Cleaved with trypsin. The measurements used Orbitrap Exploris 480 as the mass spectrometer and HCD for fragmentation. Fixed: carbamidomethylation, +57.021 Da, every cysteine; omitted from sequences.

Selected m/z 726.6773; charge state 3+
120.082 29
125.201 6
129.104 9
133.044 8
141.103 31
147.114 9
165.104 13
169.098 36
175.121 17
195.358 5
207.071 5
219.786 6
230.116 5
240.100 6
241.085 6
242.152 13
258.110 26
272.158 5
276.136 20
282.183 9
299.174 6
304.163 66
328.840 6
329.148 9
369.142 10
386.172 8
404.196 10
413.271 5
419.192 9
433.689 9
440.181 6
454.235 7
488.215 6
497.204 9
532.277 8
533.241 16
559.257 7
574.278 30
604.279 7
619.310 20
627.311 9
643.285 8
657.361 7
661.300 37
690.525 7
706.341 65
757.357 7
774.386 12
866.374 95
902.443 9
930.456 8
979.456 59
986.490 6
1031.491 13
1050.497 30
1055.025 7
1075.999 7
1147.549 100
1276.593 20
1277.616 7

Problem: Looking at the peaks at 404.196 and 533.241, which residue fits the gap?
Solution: A residue mass of 129.043, that of glutamate (E), matches the observed gap of 129.045.

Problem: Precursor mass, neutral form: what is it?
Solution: 2177.010 Da, the result of (m/z minus 1.00728) times 3.

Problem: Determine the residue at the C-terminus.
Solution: Residue: arginine (R).

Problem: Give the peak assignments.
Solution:
175.12	y1
304.16	y2
419.19	y3
532.28	y4
619.31	y5
706.34	y6
866.37	y7
433.69	y7²⁺
979.46	y8
1050.50	y9
1147.55	y10
574.28	y10²⁺
1276.59	y11
276.14	b2
404.20	b3
533.24	b4
604.28	b5
661.30	b6
774.39	b7
902.44	b8
1031.49	b9
643.29	b6-H2O
757.36	b7-NH3
141.10	internal PA-CO
169.10	internal PA
230.12	internal QE-CO
240.10	internal QE-H2O
242.15	internal LQ
258.11	internal QE
282.18	internal PAL
299.17	internal GLQ
329.15	internal QEA
386.17	internal QQE
120.08	Imm-F
133.04	Imm-C(cam)

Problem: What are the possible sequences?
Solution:
#1 FQQEAGLQEPALCSSLDER: 0.99

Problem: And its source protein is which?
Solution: Glucose-induced degradation protein 8 homolog isoform X1 (LOC113502272, A0A7E5WFU8), residues 53 to 71.

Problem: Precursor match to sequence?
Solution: m/z (calc) = 726.6759; error = +1.9 ppm.